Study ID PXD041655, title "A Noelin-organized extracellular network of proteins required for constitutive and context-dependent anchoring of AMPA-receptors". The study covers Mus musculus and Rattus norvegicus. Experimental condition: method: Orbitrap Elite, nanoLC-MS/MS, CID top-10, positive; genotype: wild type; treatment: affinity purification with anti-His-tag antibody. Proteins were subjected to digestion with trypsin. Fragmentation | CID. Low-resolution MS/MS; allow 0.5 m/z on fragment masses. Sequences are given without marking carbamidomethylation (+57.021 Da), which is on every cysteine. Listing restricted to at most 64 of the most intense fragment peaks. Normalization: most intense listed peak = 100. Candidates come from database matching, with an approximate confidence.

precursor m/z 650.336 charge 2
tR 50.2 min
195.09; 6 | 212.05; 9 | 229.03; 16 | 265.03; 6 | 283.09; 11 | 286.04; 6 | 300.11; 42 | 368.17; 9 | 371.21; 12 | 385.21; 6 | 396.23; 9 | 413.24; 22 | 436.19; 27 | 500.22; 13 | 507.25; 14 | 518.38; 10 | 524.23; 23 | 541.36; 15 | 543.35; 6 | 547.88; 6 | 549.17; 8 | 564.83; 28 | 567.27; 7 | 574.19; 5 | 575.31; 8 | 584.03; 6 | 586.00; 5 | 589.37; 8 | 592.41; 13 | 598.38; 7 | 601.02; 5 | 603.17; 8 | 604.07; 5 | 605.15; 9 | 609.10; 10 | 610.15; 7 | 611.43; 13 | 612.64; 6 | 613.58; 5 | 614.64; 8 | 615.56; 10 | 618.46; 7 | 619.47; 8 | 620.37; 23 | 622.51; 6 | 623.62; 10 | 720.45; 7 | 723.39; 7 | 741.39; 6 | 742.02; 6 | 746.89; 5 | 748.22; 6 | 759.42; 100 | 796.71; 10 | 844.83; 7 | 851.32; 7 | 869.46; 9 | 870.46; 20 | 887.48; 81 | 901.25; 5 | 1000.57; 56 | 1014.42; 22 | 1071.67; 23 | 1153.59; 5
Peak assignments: [(436.19, "y_3"), (549.17, "y_4"), (759.42, "y_6"), (887.48, "y_7"), (1000.57, "y_8"), (1071.67, "y_9"), (229.03, "b_2"), (300.11, "b_3"), (413.24, "b_4"), (541.36, "b_5"), (1153.59, "b_10"), (741.39, "y_6-H2O"), (371.21, "y_6-H2O 2+"), (869.46, "y_7-H2O"), (870.46, "y_7-NH3"), (212.05, "b_2-NH3"), (283.09, "b_3-NH3"), (396.23, "b_4-NH3"), (524.23, "b_5-NH3"), (385.21, "a_4"), (723.39, "a_7")]
Peptide matches:
1. NNALQLPLCEK [strong, 95%]
PTMs: only the fixed ones
Calculated mass: 1298.6653 Da
Intensity explained: 57%
Backbone bonds with an ion: 7 of 10
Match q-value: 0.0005
Protein match: SNF-related serine/threonine-protein kinase (Snrk, Q8VDU5)
Organism: Mus musculus
Order not shown by the fragments: L6-P7, C9-E10